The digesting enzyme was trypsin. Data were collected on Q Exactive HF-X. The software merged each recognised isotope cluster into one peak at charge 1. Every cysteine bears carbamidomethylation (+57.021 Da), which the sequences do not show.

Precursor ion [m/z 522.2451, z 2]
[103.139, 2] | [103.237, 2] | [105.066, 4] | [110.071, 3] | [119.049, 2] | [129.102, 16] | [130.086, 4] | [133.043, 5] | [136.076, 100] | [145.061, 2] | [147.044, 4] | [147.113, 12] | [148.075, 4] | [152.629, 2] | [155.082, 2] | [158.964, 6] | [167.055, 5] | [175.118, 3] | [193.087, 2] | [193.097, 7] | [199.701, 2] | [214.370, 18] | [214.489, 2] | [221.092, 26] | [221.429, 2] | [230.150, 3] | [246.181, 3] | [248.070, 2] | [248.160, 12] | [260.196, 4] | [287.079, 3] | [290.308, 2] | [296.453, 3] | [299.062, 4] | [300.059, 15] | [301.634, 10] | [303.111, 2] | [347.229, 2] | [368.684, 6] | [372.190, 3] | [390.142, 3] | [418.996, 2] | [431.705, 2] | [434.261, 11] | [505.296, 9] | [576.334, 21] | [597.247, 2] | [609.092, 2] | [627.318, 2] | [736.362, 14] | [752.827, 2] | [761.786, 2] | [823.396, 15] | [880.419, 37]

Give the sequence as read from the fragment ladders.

Taking the precursor at m/z 522.2451 with its charge of 2+, we get a neutral mass of 1042.476 Da.

y series, read from the C-terminus, starting from water plus a proton (19.018):
y1 147.113: +128.095 = K
y2 248.160: +101.047 = T
y3 347.229: +99.069 = V
y4 434.261: +87.032 = S
y5 505.296: +71.035 = A
y6 576.334: +71.038 = A
y7 736.362: +160.028 = C(+57.02)
y8 823.396: +87.034 = S
y9 880.419: +57.023 = G
Subtract the last y ion from the whole peptide (MH+): 163.06 = Y

With a calculated mass of 1042.475 Da, YGSCAASVTK is the matched peptide.

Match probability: 99%
Fragment matches:
y1-H2O+	129.102
y1-NH3+	130.086
imm(C(cam))	133.043
imm(Y)	136.076
internal-GS	145.061
y1+	147.113
a2+	193.097
b2+	221.092
y2-H2O+	230.150
internal-SC	248.070
y2+	248.160
internal-CAA	303.111
y3+	347.229
y7++	368.684
internal-SCAA	390.142
y9-H2O++	431.705
y4+	434.261
y5+	505.296
y6+	576.334
y7+	736.362
y8+	823.396
y9+	880.419